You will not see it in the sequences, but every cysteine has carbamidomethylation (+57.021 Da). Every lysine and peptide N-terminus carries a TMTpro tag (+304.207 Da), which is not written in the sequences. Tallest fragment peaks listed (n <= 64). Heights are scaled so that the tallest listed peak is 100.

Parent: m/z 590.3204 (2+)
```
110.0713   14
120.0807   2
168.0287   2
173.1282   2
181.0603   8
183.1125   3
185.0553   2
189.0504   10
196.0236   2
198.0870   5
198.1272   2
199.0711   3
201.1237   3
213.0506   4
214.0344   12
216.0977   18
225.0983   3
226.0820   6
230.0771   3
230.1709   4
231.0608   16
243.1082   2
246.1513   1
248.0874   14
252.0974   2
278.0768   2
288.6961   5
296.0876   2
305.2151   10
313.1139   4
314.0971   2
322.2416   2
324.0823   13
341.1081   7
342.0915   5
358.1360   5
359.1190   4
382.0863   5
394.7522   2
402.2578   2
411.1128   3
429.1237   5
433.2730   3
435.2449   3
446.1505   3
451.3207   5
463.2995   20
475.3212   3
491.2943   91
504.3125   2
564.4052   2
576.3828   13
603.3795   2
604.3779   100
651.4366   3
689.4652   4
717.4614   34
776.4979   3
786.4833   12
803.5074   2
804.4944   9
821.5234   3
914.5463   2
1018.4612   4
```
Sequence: WILSQND
Posterior probability: 95%
Mods: only the fixed ones
Chemical formula: C47[13C]7H83N11[15N]2O16
Explained intensity: 69%
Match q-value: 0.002
Protein's organism: Homo sapiens
Observed mass: 1178.626 Da
Stretches of unproven order: N6-D7
Ion assignments: 173.1282 [LS-CO internal] | 183.1125 [LS-H2O internal] | 198.0870 [SQ-H2O internal] | 201.1237 [LS internal] | 216.0977 [SQ internal] | 230.0771 [y2-H2O] | 231.0608 [y2-NH3] | 243.1082 [QN internal] | 248.0874 [y2] | 305.2151 [tag ion] | 358.1360 [y3-H2O] | 359.1190 [y3-NH3] | 446.1505 [y4-NH3] | 463.2995 [a1] | 491.2943 [b1] | 576.3828 [a2] | 604.3779 [b2] | 689.4652 [a3] | 717.4614 [b3] | 776.4979 [a4] | 786.4833 [b4-H2O] | 804.4944 [b4] | 914.5463 [b5-H2O]

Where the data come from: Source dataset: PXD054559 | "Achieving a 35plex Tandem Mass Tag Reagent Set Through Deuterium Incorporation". The sample under study is from Homo sapiens. Conditions of this sample: material: cells. The proteins had been digested by trypsin. Fragmented using HCD.